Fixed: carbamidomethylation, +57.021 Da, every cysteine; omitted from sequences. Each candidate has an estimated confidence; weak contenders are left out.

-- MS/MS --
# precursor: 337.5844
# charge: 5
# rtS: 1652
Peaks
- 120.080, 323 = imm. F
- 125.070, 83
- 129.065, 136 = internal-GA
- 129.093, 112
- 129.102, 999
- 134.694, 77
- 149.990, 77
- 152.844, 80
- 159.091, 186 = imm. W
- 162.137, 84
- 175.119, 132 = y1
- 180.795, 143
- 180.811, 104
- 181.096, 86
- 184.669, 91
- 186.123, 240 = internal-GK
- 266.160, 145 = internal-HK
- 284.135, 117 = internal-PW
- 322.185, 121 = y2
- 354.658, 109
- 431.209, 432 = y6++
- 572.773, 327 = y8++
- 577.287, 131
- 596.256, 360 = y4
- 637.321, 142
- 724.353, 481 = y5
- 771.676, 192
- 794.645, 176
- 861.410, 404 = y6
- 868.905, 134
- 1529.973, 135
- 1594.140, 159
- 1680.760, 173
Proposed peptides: {"IIGAGKPWHKNCFR": "good, 90%"}
Modifications: only the fixed ones
Elemental formula: C77H118N24O17S
Matched intensity: 51%
Bond coverage: 6 of 13
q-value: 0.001
Residues the ladder does not order: I1-K6, P7-W8, N11-C12

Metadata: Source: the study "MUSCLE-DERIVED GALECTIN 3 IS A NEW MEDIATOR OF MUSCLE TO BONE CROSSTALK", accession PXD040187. Sample: Mus musculus. Protease: trypsin. Recorded on Q Exactive.